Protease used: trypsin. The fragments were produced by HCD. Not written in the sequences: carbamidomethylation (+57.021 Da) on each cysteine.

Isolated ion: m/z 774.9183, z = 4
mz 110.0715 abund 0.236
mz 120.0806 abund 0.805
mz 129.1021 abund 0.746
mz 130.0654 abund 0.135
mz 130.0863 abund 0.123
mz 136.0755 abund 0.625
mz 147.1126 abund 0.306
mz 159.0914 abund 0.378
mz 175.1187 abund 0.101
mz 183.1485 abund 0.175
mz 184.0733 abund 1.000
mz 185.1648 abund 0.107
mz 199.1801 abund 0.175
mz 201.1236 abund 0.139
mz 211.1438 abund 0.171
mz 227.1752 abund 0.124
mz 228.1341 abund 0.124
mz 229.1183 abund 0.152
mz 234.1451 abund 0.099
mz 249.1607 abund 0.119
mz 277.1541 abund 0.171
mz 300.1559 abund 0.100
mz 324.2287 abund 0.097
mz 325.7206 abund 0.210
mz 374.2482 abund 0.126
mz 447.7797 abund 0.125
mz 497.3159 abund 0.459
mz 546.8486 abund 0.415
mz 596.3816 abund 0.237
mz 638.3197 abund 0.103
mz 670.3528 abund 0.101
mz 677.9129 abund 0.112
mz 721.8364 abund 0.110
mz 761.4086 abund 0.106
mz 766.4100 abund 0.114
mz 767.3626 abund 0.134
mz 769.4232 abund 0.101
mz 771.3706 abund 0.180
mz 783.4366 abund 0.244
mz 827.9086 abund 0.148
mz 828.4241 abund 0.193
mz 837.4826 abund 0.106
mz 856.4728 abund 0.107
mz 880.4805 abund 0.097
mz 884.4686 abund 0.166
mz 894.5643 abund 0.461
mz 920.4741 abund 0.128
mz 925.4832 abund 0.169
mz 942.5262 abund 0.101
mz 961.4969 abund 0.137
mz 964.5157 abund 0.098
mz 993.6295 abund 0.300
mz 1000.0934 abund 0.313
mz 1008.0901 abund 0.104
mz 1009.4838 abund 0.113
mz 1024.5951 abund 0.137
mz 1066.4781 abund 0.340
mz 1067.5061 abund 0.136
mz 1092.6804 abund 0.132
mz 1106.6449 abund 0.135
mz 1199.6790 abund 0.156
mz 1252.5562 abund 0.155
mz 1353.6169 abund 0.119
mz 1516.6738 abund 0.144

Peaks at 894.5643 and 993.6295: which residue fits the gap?
A gap of 99.0652 fits valine (V), residue mass 99.0684.

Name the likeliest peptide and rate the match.
ILRVAPPFVVVYLIYTWGNQEFEQSK - confident

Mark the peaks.
ion	m/z
imm(F)	120.0806
y1-H2O	129.1021
imm(Y)	136.0755
b8	894.5643
b9^2	497.3159
b10^2	546.8486
imm(W)	159.0914
y9	1066.4781
y1	147.1126
b9	993.6295
b11^2	596.3816
b6^2	325.7206
a2	199.1801
internal YL	277.1541
y10	1252.5562
y12	1516.6738
y6	767.3626
b10	1092.6804
b7^2	374.2482
b8^2	447.7797
b2	227.1752
y1-NH3	130.0863
internal YL-CO	249.1607
y11	1353.6169
b12^2	677.9129
y5	638.3197
y2	234.1451

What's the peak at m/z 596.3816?
m/z 596.3816 corresponds to b11^2, i.e. the first 11 residues (ILRVAPPFVVV), charge 2+.